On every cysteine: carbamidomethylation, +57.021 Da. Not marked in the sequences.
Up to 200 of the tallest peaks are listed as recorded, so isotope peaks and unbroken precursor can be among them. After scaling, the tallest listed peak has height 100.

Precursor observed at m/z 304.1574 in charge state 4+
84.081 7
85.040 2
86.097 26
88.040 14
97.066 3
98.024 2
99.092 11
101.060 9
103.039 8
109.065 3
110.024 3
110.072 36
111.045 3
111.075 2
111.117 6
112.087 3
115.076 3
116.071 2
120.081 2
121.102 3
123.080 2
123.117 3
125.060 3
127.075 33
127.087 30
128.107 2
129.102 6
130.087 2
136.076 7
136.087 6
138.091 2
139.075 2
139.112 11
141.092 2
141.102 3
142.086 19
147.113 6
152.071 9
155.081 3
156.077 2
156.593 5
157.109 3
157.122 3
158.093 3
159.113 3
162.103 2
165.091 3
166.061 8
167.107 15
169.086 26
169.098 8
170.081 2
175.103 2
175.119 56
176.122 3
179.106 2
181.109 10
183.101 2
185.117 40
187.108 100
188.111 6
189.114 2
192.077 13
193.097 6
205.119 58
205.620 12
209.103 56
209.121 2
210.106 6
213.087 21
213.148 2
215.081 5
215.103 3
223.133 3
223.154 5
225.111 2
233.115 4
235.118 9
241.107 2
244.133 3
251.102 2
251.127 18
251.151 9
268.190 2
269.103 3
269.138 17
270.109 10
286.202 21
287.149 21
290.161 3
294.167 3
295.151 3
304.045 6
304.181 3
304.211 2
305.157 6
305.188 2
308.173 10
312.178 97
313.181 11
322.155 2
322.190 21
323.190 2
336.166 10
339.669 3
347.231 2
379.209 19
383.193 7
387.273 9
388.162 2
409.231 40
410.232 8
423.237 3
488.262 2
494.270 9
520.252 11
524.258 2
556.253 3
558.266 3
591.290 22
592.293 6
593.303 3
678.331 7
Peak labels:
175.119 → y1
312.178 → y2
156.593 → y2²⁺
409.231 → y3
205.119 → y3²⁺
524.258 → y4
678.331 → y6
339.669 → y6²⁺
215.103 → b2
520.252 → b10²⁺
157.109 → y1-H2O
158.093 → y1-NH3
294.167 → y2-H2O
295.151 → y2-NH3
88.040 → a1
187.108 → a2
270.109 → internal GPD
308.173 → internal VAH
322.190 → internal AHL
379.209 → internal AHLG
383.193 → internal LGPD
86.097 → L/I immonium
110.072 → H immonium
112.087 → R-NH3 immonium
111.075 → H immonium isotope
176.122 → y1 isotope
188.111 → a2 isotope
205.620 → y3²⁺ isotope
313.181 → y2 isotope
410.232 → y3 isotope
ID: DVAHLGPDPHR, 0.99
Modifications: none
Elemental formula: C52H80N18O16
Theoretical neutral mass: 1212.6000 Da
Intensity explained: 46%
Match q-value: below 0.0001
Precursor neutral mass: 1212.600 Da

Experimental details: Organism: Mus musculus. The sample: material: whole brain lysate immunoprecipitate; treatment: control IgG IP; extract: gel plug in-gel tryptic digest. The sample was digested using trypsin. The instrument in this experiment was Q Exactive Plus.